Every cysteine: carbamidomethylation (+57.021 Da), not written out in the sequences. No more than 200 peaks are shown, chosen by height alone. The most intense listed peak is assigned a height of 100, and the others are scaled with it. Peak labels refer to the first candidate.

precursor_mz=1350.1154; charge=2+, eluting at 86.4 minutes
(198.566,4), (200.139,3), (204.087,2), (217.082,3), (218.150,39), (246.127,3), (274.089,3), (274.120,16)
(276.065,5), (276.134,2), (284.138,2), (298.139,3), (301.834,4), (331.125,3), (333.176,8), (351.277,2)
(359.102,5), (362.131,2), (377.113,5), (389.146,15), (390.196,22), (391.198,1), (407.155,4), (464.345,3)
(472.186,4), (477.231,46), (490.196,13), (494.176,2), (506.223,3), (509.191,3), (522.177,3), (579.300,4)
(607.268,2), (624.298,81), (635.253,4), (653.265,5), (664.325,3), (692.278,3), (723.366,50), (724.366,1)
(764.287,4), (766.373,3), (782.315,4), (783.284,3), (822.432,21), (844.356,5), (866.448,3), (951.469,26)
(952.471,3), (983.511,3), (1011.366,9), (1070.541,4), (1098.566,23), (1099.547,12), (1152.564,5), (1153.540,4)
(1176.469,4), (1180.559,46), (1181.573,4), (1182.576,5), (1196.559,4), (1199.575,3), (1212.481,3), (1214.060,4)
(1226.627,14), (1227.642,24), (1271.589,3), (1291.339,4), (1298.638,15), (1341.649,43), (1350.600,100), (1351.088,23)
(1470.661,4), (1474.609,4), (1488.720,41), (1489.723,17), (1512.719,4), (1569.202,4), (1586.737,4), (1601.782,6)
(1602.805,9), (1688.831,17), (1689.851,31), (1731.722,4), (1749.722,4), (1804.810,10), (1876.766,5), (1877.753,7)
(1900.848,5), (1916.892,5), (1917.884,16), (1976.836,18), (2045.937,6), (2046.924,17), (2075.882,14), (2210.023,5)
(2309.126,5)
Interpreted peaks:
y(2) +AK	218.150
y(3) +D	333.176
y(4) +G	390.196
y(5) +S	477.231
y(6) +F	624.298
y(7) +V	723.366
y(8) +V	822.432
y(9) +E	951.469
y(10) +F	1098.566
y(11) +K	1226.627
y(12) +D	1341.649
y(13) +F	1488.720
y(14) +I	1601.782
y(15) +S	1688.831
y(17) +ND	1917.884
y(18) +E	2046.924
y(19) +Y	2210.023
b(2) +LC	274.120
b(3) +D	389.146
b(4) +T	490.196
b(5) +Y	653.265
b(6) +E	782.315
b(8) +ND	1011.366
b(15)	1877.753
b(16) +V	1976.836
b(17) +V	2075.882
y(2)-H2O	200.139
y(6)-NH3	607.268
b(4)-H2O	472.186
b(5)-H2O	635.253
b(6)-H2O	764.287
b(14)-NH3	1731.722
a(2)	246.127
internal DT	217.082
internal CD	276.065
internal SGDA	331.125
internal CDT-H2O	359.102
internal CDT	377.113
internal FDK	391.198
internal YEN	407.155
internal YEND	522.177
y(7) 13C	724.366
y(9) 13C	952.471
y(13) 13C	1489.723
Assignment: LCDTYENDSIFDKFEVVFSGDAK, probability 99%
Molecular formula: C120H175N27O42S
Calculated monoisotopic mass: 2698.2109 Da
Error: +2.0 ppm
Matched intensity: 60%
Backbone bonds with an ion: 19 of 22
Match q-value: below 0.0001
Protein match: Protein phosphatase PP2A regulatory subunit B (SMACR_04241, A0A8S8ZUE0)
Taxon: Sordaria macrospora
Measured neutral mass: 2698.216 Da

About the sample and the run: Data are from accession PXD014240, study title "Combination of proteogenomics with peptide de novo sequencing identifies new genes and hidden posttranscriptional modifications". Sample from Sordaria macrospora. Recorded for this sample: strain: R19027 (wild type); genotype: wild type; genome: PRJNA391581; material: mycelium; time: 7 days; medium: BMM liquid medium; method: trypsin digestion, pH 8. Digestion: trypsin.